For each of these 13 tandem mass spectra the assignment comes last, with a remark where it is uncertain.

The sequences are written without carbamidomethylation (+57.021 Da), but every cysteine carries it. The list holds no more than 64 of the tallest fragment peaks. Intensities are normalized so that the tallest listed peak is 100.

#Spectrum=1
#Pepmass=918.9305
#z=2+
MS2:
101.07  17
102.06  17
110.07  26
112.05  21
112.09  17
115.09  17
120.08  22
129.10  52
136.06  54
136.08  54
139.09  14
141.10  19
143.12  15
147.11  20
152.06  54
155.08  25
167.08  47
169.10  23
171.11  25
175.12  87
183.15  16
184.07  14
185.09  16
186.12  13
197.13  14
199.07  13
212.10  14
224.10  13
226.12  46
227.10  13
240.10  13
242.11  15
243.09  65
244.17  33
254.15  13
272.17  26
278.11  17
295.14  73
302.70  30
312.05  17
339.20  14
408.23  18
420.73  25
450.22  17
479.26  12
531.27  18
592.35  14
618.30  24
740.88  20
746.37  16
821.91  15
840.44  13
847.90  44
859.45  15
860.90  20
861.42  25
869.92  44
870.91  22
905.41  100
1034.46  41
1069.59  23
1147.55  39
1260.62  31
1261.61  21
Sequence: AIS[+79.9663]PQLLEPQTEGMSR - very likely
Modified residues: phosphorylation on S3 | Theoretical neutral mass: 1835.8489 Da
Explained peaks: 175.12: y1; 450.22: y4; 905.41: y8; 1034.46: y9; 1147.55: y10; 1260.62: y11; 254.15: b3-H3PO4; 479.26: b5-H3PO4; 592.35: b6-H3PO4; 339.20: internal PQL; 101.07: Q immonium; 102.06: E immonium; 112.09: R-NH3 immonium

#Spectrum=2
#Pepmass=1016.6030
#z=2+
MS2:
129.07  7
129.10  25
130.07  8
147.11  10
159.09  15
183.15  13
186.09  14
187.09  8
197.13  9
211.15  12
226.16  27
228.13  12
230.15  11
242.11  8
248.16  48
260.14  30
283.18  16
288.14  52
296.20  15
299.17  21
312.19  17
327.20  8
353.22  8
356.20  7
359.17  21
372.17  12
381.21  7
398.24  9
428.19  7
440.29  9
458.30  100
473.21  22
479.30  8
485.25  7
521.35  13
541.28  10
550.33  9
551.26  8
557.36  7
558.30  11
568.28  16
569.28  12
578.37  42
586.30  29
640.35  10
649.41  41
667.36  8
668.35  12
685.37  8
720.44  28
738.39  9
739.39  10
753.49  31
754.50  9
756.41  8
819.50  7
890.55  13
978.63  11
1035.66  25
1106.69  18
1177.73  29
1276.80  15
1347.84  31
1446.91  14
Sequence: TWANLVAVAAGPKPVVPLTK - near certain
Modified residues: none | Theoretical neutral mass: 2031.1881 Da
Explained peaks: 147.11: y1; 248.16: y2; 458.30: y4; 557.36: y5; 753.49: y7; 978.63: y9; 1035.66: y10; 1106.69: y11; 1177.73: y12; 1276.80: y13; 1347.84: y14; 1446.91: y15; 288.14: b2; 359.17: b3; 473.21: b4; 586.30: b5; 685.37: b6; 756.41: b7; 129.10: y1-H2O; 230.15: y2-H2O; 440.29: y4-H2O; 568.28: b5-H2O; 569.28: b5-NH3; 667.36: b6-H2O; 668.35: b6-NH3; 738.39: b7-H2O; 260.14: a2; 558.30: a5; 129.07: internal AG; 183.15: internal PL-CO; 186.09: internal AN; 197.13: internal PV; 211.15: internal PL; 226.16: internal PK; 228.13: internal NL; 283.18: internal GPK; 296.20: internal PVV; 299.17: internal ANL; 312.19: internal PLT; 327.20: internal NLV; 372.17: internal WAN; 398.24: internal ANLV; 485.25: internal WANL; 521.35: internal PKPVV; 159.09: W immonium

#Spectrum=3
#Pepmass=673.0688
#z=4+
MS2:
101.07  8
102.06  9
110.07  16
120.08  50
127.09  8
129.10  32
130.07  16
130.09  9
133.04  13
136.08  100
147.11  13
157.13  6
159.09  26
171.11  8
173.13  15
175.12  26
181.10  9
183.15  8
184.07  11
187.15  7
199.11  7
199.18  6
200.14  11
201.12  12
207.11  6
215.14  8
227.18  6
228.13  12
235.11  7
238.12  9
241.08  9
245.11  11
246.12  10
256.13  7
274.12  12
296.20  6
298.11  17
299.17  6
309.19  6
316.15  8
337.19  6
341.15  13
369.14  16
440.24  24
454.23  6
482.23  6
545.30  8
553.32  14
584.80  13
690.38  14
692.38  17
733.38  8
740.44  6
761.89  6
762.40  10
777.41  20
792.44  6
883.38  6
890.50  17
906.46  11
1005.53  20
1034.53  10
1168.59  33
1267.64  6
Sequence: EEGAISWYACGPTVYDLSHLGHAR - very likely
Modified residues: only the fixed ones | Theoretical neutral mass: 2688.2391 Da
Explained peaks: 175.12: y1; 440.24: y4; 553.32: y5; 690.38: y6; 777.41: y7; 890.50: y8; 1005.53: y9; 1168.59: y10; 584.80: y10++; 1267.64: y11; 733.38: y13++; 761.89: y14++; 241.08: b2-H2O; 298.11: b3-H2O; 369.14: b4-H2O; 482.23: b5-H2O; 102.06: a1; 171.11: internal LG; 173.13: internal IS-CO; 181.10: internal PT-H2O; 199.11: internal PT; 201.12: internal IS; 207.11: internal YA-CO; 235.11: internal YA; 238.12: internal GPT-H2O; 246.12: internal SW-CO; 256.13: internal GPT; 274.12: internal SW; 316.15: internal DLS; 110.07: H immonium; 133.04: C(cam) immonium; 136.08: Y immonium; 159.09: W immonium

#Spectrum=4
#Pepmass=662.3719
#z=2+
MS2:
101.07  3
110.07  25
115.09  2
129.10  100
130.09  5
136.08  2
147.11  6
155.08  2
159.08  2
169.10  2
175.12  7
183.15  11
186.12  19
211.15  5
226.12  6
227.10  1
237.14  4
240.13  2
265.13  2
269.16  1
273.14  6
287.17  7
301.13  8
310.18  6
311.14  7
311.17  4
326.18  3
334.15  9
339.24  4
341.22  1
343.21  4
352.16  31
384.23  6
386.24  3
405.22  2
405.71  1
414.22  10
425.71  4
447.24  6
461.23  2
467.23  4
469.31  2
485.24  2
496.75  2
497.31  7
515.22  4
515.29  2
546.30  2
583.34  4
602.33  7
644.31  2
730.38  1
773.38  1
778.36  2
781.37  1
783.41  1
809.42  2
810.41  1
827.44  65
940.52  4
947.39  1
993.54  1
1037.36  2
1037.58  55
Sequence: TGKPIPQSATPAR - near certain
Modified residues: none | Theoretical neutral mass: 1322.7306 Da
Explained peaks: 175.12: y1; 343.21: y3; 515.29: y5; 602.33: y6; 730.38: y7; 827.44: y8; 414.22: y8++; 940.52: y9; 1037.58: y10; 583.34: y11++; 159.08: b2; 287.17: b3; 384.23: b4; 497.31: b5; 326.18: y3-NH3; 809.42: y8-H2O; 810.41: y8-NH3; 405.22: y8-H2O++; 405.71: y8-NH3++; 269.16: b3-H2O; 469.31: a5; 339.24: internal KPI; 485.24: internal PQSAT; 101.07: Q immonium

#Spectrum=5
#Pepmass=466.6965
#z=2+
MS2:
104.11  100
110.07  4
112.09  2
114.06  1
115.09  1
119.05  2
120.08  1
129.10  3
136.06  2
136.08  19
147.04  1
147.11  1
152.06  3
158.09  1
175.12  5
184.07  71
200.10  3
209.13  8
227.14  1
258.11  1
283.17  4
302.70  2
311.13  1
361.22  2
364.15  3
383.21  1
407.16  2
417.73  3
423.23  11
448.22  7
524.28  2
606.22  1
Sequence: [+42.0106]-AS[+79.9663]QYSVR - very likely
Modified residues: acetylation on the N-terminus and phosphorylation on S2 | Theoretical neutral mass: 931.3801 Da
Explained peaks: 175.12: y1; 361.22: y3; 524.28: y4; 114.06: b1; 158.09: y1-NH3; 311.13: b3-H3PO4; 112.09: R-NH3 immonium; 136.08: Y immonium

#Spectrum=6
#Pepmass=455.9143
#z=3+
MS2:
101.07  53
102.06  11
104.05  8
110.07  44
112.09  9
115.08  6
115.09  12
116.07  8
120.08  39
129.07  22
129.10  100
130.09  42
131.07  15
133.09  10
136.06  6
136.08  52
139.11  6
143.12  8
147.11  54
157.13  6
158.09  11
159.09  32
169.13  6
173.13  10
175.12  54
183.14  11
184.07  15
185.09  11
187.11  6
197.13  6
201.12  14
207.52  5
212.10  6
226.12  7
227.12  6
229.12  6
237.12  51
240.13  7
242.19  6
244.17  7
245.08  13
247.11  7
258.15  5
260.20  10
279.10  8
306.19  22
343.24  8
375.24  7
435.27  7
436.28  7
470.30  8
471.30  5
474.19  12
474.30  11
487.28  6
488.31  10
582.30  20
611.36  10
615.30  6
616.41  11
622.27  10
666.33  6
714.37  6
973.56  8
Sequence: GATYDEIKEVIK - near certain
Modified residues: none | Theoretical neutral mass: 1364.7187 Da
Explained peaks: 147.11: y1; 260.20: y2; 488.31: y4; 616.41: y5; 973.56: y8; 487.28: y8++; 129.07: b2; 129.10: y1-H2O; 130.09: y1-NH3; 242.19: y2-H2O; 470.30: y4-H2O; 212.10: b3-H2O; 101.07: a2; 102.06: E immonium; 136.08: Y immonium

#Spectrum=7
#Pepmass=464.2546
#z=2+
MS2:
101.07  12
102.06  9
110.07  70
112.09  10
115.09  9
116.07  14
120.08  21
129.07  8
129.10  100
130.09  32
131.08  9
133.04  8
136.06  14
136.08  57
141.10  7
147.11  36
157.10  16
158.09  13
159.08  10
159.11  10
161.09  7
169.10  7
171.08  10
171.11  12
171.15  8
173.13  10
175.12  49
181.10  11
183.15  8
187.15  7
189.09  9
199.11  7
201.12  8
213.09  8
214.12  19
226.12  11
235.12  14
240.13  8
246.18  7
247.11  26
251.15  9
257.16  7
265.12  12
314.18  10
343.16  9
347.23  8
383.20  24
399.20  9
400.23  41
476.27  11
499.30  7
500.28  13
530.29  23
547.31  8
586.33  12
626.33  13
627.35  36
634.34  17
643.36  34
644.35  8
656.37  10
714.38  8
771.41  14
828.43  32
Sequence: VGGAGSVPGAR - near certain
Modified residues: none | Theoretical neutral mass: 926.4934 Da
Explained peaks: 175.12: y1; 400.23: y4; 499.30: y5; 586.33: y6; 643.36: y7; 714.38: y8; 771.41: y9; 828.43: y10; 157.10: b2; 214.12: b3; 158.09: y1-NH3; 383.20: y4-NH3; 626.33: y7-NH3; 129.10: a2; 226.12: internal PGA; 112.09: R-NH3 immonium

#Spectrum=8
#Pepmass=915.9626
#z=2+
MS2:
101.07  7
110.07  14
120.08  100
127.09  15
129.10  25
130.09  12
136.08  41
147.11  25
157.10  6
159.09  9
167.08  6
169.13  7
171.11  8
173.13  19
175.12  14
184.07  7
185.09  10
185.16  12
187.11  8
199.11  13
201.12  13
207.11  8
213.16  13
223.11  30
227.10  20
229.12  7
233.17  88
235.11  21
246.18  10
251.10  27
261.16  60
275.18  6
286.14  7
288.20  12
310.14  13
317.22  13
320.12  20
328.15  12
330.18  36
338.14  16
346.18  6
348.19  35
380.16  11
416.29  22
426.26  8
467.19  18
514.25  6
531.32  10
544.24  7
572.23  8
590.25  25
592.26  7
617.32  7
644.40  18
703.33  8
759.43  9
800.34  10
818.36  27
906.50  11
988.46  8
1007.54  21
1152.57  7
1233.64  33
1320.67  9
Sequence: IFSYSPETFDLDVAVK - near certain
Modified residues: none | Theoretical neutral mass: 1829.9087 Da
Explained peaks: 147.11: y1; 246.18: y2; 317.22: y3; 416.29: y4; 531.32: y5; 644.40: y6; 759.43: y7; 906.50: y8; 1007.54: y9; 1233.64: y11; 617.32: y11++; 1320.67: y12; 261.16: b2; 348.19: b3; 129.10: y1-H2O; 130.09: y1-NH3; 330.18: b3-H2O; 233.17: a2; 157.10: internal SP-CO; 167.08: internal SP-H2O; 171.11: internal VA; 185.09: internal SP; 199.11: internal PE-CO; 201.12: internal DL-CO; 207.11: internal FS-CO; 223.11: internal SY-CO; 227.10: internal PE; 229.12: internal DL; 235.11: internal FS; 251.10: internal SY; 286.14: internal DVA; 310.14: internal PET-H2O; 320.12: internal SYS-H2O; 328.15: internal PET; 338.14: internal SYS; 590.25: internal PETFD; 703.33: internal PETFDL; 120.08: F immonium; 136.08: Y immonium

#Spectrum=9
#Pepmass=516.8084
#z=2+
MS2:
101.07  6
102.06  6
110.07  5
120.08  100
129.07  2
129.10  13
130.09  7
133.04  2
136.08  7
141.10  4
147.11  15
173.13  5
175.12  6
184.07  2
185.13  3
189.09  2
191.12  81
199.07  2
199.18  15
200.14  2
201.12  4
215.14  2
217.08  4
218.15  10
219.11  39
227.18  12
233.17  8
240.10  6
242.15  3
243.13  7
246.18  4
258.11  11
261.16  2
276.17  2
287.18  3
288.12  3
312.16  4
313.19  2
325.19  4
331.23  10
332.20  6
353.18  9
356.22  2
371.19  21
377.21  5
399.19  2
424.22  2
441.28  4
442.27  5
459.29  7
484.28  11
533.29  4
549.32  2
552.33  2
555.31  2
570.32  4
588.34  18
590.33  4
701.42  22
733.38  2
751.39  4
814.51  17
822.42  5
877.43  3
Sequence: AFLLEQLAK - near certain
Modified residues: none | Theoretical neutral mass: 1031.6015 Da
Explained peaks: 147.11: y1; 218.15: y2; 331.23: y3; 459.29: y4; 588.34: y5; 701.42: y6; 814.51: y7; 219.11: b2; 332.20: b3; 129.10: y1-H2O; 130.09: y1-NH3; 200.14: y2-H2O; 201.12: y2-NH3; 441.28: y4-H2O; 442.27: y4-NH3; 570.32: y5-H2O; 191.12: a2; 185.13: internal LA; 199.18: internal LL-CO; 215.14: internal LE-CO; 227.18: internal LL; 233.17: internal FL-CO; 240.10: internal EQ-H2O; 242.15: internal QL; 243.13: internal LE; 258.11: internal EQ; 261.16: internal FL; 313.19: internal QLA; 353.18: internal LEQ-H2O; 356.22: internal LLE; 371.19: internal LEQ; 484.28: internal LLEQ; 101.07: Q immonium; 102.06: E immonium; 120.08: F immonium

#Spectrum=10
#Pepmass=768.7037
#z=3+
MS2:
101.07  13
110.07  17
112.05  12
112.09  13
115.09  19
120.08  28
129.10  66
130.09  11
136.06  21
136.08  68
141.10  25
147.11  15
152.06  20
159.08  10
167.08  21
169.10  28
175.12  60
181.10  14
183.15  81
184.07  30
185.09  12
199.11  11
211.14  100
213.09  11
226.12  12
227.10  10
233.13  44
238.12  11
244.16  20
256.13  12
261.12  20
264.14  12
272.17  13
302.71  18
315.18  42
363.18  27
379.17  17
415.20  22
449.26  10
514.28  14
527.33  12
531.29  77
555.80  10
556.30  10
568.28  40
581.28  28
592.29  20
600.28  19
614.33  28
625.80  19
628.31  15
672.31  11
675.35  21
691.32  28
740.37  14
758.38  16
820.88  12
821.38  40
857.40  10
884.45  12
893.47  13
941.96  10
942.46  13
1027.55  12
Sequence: IPLPASFGSKT[+79.9663]PTSKT[+79.9663]PTASR - likely / IPLPASFGS[+79.9663]KTPTSKT[+79.9663]PTASR - long shot / IPLPAS[+79.9663]FGSKTPTSKT[+79.9663]PTASR - long shot
Explained peaks for the first candidate: 175.12: y1; 531.29: y5; 211.14: b2; 315.18: y3-H2O; 614.33: y6-H3PO4; 1027.55: y10-H3PO4; 514.28: y10-H3PO4++; 941.96: y18-H3PO4++; 183.15: a2; 238.12: internal PAS-H2O; 256.13: internal PAS; 112.09: R-NH3 immonium; 120.08: F immonium; 942.46: y18-H3PO4++ iso1

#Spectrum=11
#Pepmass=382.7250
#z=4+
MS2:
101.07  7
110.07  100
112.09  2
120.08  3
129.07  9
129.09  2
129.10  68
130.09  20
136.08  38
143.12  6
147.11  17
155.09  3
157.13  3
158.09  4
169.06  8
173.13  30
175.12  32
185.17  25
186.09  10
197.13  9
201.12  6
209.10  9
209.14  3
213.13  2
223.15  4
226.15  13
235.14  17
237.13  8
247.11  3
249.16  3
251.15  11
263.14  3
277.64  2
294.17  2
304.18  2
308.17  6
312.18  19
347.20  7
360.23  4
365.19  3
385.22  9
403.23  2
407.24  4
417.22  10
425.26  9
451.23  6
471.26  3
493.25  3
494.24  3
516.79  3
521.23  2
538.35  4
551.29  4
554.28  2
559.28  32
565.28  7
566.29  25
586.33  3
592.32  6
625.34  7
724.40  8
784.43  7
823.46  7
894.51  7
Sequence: VIGQVHAVVHQGGVK - very likely
Modified residues: none | Theoretical neutral mass: 1526.8681 Da
Explained peaks: 147.11: y1; 360.23: y4; 625.34: y6; 724.40: y7; 823.46: y8; 894.51: y9; 129.10: y1-H2O; 130.09: y1-NH3; 471.26: y5-NH3; 185.17: a2; 365.19: internal QVH; 407.24: internal VHAV; 101.07: Q immonium; 110.07: H immonium

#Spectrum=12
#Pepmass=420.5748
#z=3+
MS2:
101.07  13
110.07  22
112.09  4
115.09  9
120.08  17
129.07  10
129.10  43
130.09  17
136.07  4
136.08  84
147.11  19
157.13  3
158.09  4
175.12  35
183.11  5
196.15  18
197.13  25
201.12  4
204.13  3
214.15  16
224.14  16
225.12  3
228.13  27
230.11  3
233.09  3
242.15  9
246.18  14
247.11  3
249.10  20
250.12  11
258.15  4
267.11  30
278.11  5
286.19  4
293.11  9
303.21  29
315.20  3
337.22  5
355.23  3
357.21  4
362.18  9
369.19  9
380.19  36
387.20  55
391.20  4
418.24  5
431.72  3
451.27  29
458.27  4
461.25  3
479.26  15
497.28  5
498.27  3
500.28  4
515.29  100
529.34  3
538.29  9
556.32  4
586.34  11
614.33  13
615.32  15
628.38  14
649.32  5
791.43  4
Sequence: QIINYLPDRK - near certain
Modified residues: none | Theoretical neutral mass: 1258.7034 Da
Explained peaks: 147.11: y1; 303.21: y2; 418.24: y3; 515.29: y4; 258.15: y4++; 628.38: y5; 242.15: b2; 355.23: b3; 129.10: y1-H2O; 130.09: y1-NH3; 286.19: y2-NH3; 497.28: y4-H2O; 498.27: y4-NH3; 224.14: b2-H2O; 225.12: b2-NH3; 337.22: b3-H2O; 451.27: b4-H2O; 614.33: b5-H2O; 615.32: b5-NH3; 101.07: a1; 214.15: a2; 228.13: internal IN; 250.12: internal NY-CO; 278.11: internal NY; 369.19: internal PDR; 391.20: internal INY; 112.09: R-NH3 immonium; 136.08: Y immonium

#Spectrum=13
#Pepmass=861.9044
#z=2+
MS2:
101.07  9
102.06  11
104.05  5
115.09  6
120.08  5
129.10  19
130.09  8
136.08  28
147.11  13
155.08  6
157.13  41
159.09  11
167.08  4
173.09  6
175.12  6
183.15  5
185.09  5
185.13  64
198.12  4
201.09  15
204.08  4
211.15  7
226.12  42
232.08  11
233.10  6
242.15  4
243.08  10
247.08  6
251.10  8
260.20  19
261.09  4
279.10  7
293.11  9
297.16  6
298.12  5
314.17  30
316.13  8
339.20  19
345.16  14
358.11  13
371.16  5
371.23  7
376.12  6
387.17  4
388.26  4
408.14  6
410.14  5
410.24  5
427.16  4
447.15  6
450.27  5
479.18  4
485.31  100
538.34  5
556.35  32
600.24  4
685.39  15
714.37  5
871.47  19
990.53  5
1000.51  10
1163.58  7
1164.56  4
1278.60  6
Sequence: LAEMDYEWEAPQLK - near certain
Modified residues: none | Theoretical neutral mass: 1721.7971 Da
Explained peaks: 147.11: y1; 260.20: y2; 388.26: y3; 485.31: y4; 556.35: y5; 685.39: y6; 871.47: y7; 1000.51: y8; 1163.58: y9; 1278.60: y10; 185.13: b2; 314.17: b3; 129.10: y1-H2O; 130.09: y1-NH3; 371.23: y3-NH3; 157.13: a2; 173.09: internal AE-CO; 198.12: internal PQ-CO; 201.09: internal AE; 226.12: internal PQ; 233.10: internal EM-CO; 242.15: internal QL; 243.08: internal EM-H2O; 247.08: internal MD; 251.10: internal DY-CO; 261.09: internal EM; 279.10: internal DY; 293.11: internal YE; 297.16: internal APQ; 298.12: internal EW-H2O; 316.13: internal EW; 339.20: internal PQL; 358.11: internal EMD-H2O; 376.12: internal EMD; 387.17: internal WEA; 408.14: internal DYE; 410.14: internal MDY; 410.24: internal APQL; 447.15: internal AEMD; 101.07: Q immonium; 102.06: E immonium; 104.05: M immonium; 136.08: Y immonium; 159.09: W immonium

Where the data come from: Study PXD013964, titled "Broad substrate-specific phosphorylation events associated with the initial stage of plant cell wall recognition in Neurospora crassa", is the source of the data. Sample origin: Neurospora crassa. The digest was prepared with trypsin. MS/MS acquired on Q Exactive.